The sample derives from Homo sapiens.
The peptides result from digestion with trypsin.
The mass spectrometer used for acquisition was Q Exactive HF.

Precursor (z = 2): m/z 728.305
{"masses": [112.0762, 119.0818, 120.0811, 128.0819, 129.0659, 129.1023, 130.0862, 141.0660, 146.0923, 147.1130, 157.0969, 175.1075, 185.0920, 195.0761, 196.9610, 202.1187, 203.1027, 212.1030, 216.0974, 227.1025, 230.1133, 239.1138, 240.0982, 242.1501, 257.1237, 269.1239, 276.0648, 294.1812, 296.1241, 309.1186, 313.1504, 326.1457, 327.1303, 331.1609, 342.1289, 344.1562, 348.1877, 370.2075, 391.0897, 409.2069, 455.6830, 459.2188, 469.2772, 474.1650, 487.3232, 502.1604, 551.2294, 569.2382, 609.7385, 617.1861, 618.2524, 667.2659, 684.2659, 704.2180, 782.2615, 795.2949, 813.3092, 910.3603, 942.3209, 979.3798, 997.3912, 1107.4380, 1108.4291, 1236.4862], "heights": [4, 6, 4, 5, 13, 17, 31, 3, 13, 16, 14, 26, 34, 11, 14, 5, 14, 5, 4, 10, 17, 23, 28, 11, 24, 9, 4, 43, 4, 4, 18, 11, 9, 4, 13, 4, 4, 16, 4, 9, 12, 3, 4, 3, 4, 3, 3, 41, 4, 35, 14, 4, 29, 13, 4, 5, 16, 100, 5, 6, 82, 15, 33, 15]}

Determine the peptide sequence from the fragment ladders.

Charge 2+ and m/z 728.305 put the neutral mass of the precursor at 1454.595 Da.

Starting from water plus a proton (19.018), the y series reads from the C-terminus:
y1 147.1130: +128.0952 = K
y2 294.1812: +147.0682 = F
y3 409.2069: +115.0257 = D
y4 569.2382: +160.0313 = C(+57.02)
y5 684.2659: +115.0277 = D
y6 813.3092: +129.0433 = E
y7 910.3603: +97.0511 = P
y8 997.3912: +87.0309 = S
Whole peptide (MH+) minus the last y ion: 458.21 = a gap, left open

Take a proton (1.007) as the start and read the b series from the N-terminus:
b2 203.1027: +202.0954 = a gap, perhaps A + M, or T + T
b3 331.1609: +128.0582 = Q
b4 459.2188: +128.0579 = Q

These singly charged ions give only part of the sequence: (202.0954 Da)QQSPEDC(cam)DFK.

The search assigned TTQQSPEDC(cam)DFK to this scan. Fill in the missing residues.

202.0954 = TT (calculated 202.095)
The whole peptide comes to 1454.598 Da, against 1454.595 measured.

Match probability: 99%
Fragment annotation: 120.0811 (imm. F); 129.1023 (y1-H2O+); 130.0862 (y1-NH3+); 147.1130 (y1+); 175.1075 (a2+); 185.0920 (b2-H2O+); 202.1187 (int TQ-CO); 203.1027 (b2+); 212.1030 (int TQ-H2O); 216.0974 (int QS); 227.1025 (int PE); 230.1133 (int TQ); 257.1237 (int QQ); 276.0648 (int DC(cam)); 294.1812 (y2+); 313.1504 (b3-H2O+); 326.1457 (int QQS-H2O); 331.1609 (b3+); 342.1289 (int PED); 344.1562 (int QQS); 391.0897 (int DC(cam)D); 409.2069 (y3+); 455.6830 (y7++); 459.2188 (b4+); 502.1604 (int PEDC(cam)); 551.2294 (y4-H2O+); 569.2382 (y4+); 617.1861 (int PEDC(cam)D); 618.2524 (y10-H2O++); 684.2659 (y5+); 795.2949 (y6-H2O+); 813.3092 (y6+); 910.3603 (y7+); 979.3798 (y8-H2O+); 997.3912 (y8+); 1107.4380 (y9-H2O+); 1108.4291 (y9-NH3+); 1236.4862 (y10-NH3+)